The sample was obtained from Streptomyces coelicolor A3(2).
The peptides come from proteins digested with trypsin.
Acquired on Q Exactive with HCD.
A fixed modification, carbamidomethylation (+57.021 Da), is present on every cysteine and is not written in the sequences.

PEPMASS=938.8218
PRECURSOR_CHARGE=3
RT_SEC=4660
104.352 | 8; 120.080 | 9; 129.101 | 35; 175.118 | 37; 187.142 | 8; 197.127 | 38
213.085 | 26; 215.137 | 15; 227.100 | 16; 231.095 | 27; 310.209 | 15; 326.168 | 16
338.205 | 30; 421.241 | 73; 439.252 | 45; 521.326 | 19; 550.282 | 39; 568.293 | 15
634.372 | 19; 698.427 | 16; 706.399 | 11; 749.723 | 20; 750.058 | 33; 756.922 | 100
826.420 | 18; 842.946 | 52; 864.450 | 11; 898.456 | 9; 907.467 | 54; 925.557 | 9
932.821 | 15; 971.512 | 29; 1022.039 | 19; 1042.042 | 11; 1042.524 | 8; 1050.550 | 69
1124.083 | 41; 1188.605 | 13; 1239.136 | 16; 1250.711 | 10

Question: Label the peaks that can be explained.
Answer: Imm-F at 120.08; y1 at 175.12; int. IT-CO at 187.14; a2 at 197.13; int. TE-H2O at 213.09; int. IT at 215.14; int. PE at 227.10; int. TE at 231.10; a3 at 310.21; int. PEV at 326.17; b3 at 338.21; b4-H2O at 421.24; b4 at 439.25; y9 2+ at 521.33; b5-H2O at 550.28; b5 at 568.29; y11 2+ at 634.37; y6-NH3 at 698.43; y13 2+ at 706.40; y14 2+ at 756.92; y23 3+ at 826.42; y16 2+ at 842.95; y17-H2O 2+ at 898.46; y17 2+ at 907.47; y8-NH3 at 925.56; precursor-H2O 3+ at 932.82; y18 2+ at 971.51; y19 2+ at 1022.04; y20-NH3 2+ at 1042.04; y20 2+ at 1050.55; y21 2+ at 1124.08; y22 2+ at 1188.61; y23 2+ at 1239.14; y11-NH3 at 1250.71

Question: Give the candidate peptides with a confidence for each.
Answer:
#1 (pyro)-QIITEFGTKEGDTGSPEVQVALLSRR, probability 99%